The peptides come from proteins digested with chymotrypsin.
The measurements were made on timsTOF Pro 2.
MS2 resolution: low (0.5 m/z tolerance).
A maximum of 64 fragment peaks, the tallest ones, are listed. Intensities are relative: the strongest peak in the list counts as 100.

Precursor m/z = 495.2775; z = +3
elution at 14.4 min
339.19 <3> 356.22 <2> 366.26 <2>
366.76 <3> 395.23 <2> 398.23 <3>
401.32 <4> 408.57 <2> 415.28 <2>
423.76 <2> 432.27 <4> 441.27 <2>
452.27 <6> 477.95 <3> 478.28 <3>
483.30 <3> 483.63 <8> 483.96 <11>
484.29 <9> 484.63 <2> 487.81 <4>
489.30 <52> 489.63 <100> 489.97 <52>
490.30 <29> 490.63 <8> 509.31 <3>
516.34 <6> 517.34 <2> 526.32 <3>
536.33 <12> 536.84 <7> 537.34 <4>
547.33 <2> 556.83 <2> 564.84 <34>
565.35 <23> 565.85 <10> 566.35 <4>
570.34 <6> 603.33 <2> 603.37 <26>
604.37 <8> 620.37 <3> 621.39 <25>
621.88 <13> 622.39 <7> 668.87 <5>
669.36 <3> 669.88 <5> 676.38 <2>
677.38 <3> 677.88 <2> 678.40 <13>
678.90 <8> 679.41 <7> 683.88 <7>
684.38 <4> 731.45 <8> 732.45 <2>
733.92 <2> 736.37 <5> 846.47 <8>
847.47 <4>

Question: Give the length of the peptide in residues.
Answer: 13 residues.

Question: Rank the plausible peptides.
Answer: QNLGPKDKSDRLL (secure)

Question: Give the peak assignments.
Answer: 489.63 (parent-H2O³⁺), 564.84 (y10²⁺), 603.37 (y5), 621.39 (y11²⁺), 678.40 (y12²⁺), 536.33 (y9²⁺), 846.47 (y7), 731.45 (y6), 604.37 (y5+i), 516.34 (y4), 847.47 (y7+i), 401.32 (y3), 517.34 (y4+i), 356.22 (b3), 732.45 (y6+i)

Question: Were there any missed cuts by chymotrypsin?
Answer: Missed cleavage count: 2; located after L3 and L12.

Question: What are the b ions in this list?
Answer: b3.

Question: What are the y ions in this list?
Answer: y3, y4, y5, y6, y7, y9, y10, y11 and y12.